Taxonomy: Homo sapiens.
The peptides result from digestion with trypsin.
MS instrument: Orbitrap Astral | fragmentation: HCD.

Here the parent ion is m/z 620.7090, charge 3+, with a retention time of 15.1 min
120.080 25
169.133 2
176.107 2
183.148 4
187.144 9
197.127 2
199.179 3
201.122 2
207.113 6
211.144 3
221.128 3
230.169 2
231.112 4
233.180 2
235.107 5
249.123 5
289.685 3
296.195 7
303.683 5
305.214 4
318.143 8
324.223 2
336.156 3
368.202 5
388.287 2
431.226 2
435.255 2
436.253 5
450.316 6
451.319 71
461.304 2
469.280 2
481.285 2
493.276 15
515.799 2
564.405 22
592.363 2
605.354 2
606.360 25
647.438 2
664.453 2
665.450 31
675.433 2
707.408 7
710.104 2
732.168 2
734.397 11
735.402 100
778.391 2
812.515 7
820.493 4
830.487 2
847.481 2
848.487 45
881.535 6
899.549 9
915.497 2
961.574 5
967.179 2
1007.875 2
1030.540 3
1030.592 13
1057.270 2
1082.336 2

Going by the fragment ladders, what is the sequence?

Precursor neutral mass is 1859.105 Da (m/z 620.7090, charge state 3+).

Reading the y ions from the C-terminus, with water plus a proton (19.018) as the start:
y1 451.319: +432.301 = K(+304.21)
y2 564.405: +113.086 = L/I
y3 665.450: +101.045 = T
y4 812.515: +147.065 = F
y5 899.549: +87.034 = S
Spacing between the final y ion and MH+: 960.56 = an unassigned stretch

From the N-terminus, the b series, with one proton (1.007) as its origin:
b1 436.253: +435.246 = M with the terminal +304.21
b2 493.276: +57.023 = G
b3 606.360: +113.084 = L/I
b4 735.402: +129.042 = E
b5 848.487: +113.085 = L/I
b6 961.574: +113.087 = L/I

The peptide assignment is [TMTpro]-MGIEILSFTIK[TMTpro], for which the calculated mass is 1859.109 Da. Telling L from I takes more than these masses.

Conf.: 99%
Peak annotations: b4 735.402, y1 451.319, b5 848.487, y3 665.450, Imm-F 120.080, b3 606.360, y2 564.405, b2 493.276, b7-H2O 1030.592, y5 899.549, int. SFT-H2O 318.143, a4 707.408, y4 812.515, int. SF-CO 207.113, y5-H2O 881.535, b6 961.574, b1 436.253, int. FT 249.123, int. SF 235.107, a5 820.493, whole tag 305.214, int. FT-H2O 231.112, int. FT-CO 221.128, int. SFT 336.156, int. LS 201.122, y3-H2O 2+ 324.223, y3-H2O 647.438